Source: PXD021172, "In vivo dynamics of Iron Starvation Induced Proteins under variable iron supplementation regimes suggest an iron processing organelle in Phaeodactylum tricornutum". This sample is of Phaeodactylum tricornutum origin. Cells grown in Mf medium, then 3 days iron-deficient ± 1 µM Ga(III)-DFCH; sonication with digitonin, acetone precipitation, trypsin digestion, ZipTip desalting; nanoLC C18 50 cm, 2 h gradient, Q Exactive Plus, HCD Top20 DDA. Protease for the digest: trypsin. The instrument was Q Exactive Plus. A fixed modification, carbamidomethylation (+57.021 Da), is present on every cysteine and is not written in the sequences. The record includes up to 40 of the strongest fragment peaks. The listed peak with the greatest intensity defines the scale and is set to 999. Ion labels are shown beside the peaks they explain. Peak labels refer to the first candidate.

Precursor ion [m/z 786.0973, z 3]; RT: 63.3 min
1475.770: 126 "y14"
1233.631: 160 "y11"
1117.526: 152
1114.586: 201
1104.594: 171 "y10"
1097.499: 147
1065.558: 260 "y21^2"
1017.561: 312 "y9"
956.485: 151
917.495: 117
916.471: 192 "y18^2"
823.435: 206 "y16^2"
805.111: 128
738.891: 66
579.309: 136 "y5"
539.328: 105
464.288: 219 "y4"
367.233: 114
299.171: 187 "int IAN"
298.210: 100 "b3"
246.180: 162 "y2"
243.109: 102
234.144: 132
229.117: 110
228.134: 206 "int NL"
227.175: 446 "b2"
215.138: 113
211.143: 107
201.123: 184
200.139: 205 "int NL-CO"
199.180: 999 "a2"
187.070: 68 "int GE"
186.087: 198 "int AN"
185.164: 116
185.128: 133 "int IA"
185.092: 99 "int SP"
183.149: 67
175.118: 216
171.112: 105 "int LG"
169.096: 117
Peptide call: LIANLGEGLGGKESPELVDAFVK
Assignment confidence: 99%
Other possibilities: none
Monoisotopic mass: 2355.2686 Da
Precursor mass error: +0.6 ppm
Matched intensity: 66%
Protein match: Uroporphyrinogen decarboxylase (hemE, B7GB77)
Residues: 330-352
Order taken from the database: N4-L5, G6-E7, G8-L9, G10-K12, P15-V18, A20-F21, V22-K23